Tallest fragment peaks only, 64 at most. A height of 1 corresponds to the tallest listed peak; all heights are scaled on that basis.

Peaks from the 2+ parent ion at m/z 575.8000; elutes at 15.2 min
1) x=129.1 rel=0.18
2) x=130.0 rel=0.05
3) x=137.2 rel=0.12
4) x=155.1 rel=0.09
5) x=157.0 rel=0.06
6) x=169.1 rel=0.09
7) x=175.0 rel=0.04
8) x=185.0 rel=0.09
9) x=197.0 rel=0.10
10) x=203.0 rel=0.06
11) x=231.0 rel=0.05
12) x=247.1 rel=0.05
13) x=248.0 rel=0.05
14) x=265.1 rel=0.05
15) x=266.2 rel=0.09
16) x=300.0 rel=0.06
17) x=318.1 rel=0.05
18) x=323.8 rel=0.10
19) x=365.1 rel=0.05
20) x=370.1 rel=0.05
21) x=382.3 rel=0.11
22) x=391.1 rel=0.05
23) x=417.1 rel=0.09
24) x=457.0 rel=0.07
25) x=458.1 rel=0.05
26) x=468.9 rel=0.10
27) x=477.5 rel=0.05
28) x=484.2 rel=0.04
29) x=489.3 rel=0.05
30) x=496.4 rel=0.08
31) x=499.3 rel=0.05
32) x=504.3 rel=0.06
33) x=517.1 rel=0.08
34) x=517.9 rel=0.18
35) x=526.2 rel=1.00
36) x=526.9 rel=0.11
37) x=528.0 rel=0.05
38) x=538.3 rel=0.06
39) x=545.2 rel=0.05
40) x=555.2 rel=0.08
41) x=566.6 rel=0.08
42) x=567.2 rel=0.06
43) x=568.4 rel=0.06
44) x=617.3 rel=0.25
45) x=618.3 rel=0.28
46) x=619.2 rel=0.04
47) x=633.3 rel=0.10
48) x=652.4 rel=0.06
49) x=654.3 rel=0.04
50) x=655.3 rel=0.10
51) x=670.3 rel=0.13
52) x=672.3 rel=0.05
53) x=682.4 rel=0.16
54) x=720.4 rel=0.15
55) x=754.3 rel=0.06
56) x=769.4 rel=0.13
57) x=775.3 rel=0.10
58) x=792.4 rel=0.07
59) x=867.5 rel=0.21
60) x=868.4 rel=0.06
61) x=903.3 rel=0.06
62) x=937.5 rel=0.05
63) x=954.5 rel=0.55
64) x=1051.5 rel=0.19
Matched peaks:
137.2: y1-H2O
155.1: y1
169.1: a2
197.0: b2
265.1: y2-H2O
266.2: b3-H2O or y2-NH3
382.3: y3
468.9: y9-H2O++ or b5
526.2: y10++
568.4: y5
654.3: b7
682.4: y6
769.4: b8
792.4: y7-H2O
867.5: y8
937.5: y9-NH3
954.5: y9
1051.5: y10
Leading candidate: VPSGQNADVQK[Label:13C(6)15N(2)]
Chance of being right: 99%
Alternative assignments: -
Modified residues: a heavy SILAC label on K11 | Formula: C41[13C]6H79N13[15N]2O18 | Monoisotopic mass: 1149.5869 Da | Error: -1.3 ppm | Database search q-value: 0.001 | Protein match: N-alpha-acetyltransferase 50 (NAA50, Q9GZZ1) | Taxon: Homo sapiens | Neutral mass: 1149.585 Da

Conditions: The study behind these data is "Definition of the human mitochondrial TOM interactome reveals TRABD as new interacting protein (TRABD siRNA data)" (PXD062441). Sample source (organism): Homo sapiens. Digestion protease: trypsin. How were the spectra acquired? On Orbitrap Ascend, using HCD. The fragment scans are low resolution (about ±0.5 m/z).